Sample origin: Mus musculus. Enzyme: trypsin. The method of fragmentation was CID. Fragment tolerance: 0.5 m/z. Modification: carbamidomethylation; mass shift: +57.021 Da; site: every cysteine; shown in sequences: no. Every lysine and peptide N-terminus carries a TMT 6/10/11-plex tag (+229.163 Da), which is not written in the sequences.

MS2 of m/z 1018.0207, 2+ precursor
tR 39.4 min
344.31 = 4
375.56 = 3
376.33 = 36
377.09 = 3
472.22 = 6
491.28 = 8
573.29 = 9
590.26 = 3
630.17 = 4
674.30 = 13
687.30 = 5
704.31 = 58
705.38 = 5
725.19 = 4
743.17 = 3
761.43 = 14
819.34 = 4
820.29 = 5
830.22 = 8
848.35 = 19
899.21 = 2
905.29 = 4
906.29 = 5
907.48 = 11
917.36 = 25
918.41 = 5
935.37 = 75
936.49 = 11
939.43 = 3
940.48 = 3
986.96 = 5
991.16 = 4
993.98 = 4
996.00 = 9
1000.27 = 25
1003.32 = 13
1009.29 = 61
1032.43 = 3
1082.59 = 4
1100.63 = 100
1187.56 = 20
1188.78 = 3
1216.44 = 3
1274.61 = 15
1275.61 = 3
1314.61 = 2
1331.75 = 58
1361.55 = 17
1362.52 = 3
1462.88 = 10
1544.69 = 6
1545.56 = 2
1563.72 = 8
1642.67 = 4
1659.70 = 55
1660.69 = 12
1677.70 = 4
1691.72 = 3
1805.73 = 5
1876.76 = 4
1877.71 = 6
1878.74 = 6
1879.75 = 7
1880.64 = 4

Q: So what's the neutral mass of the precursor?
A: Evaluating 2 × (m/z − 1.00728) gives 2034.027 Da.

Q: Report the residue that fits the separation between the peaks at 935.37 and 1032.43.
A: They sit 97.06 apart, and that matches proline (P) (residue mass 97.05).

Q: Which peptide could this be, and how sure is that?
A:
1. NQTTSSSPPSDNVDK, probability 99%

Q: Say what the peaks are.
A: b1 344.31, y1 376.33, b2 472.22, y2 491.28, b3 573.29, y3 590.26, b4 674.30, y4-NH3 687.30, y4 704.31, y4 13C 705.38, b5 761.43, y5 819.34, b6 848.35, y6 906.29, a7 907.48, b7-H2O 917.36, b7 935.37, b7 13C 936.49, y7 1003.32, precursor-H2O 2+ 1009.29, b8 1032.43, y8-H2O 1082.59, y8 1100.63, y9 1187.56, b10 1216.44, y10 1274.61, y10 13C 1275.61, b11-NH3 1314.61, b11 1331.75, y11 1361.55, y11 13C 1362.52, y12 1462.88, b13 1544.69, b13 13C 1545.56, y13 1563.72, b14-NH3 1642.67, b14 1659.70, b14 13C 1660.69, y14 1691.72

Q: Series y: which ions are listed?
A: y1, y2, y3, y4, y5, y6, y7, y8, y9, y10, y11, y12, y13 and y14.

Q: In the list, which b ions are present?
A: b1, b2, b3, b4, b5, b6, b7, b8, b10, b11, b13 and b14.

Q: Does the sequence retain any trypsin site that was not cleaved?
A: The peptide contains none.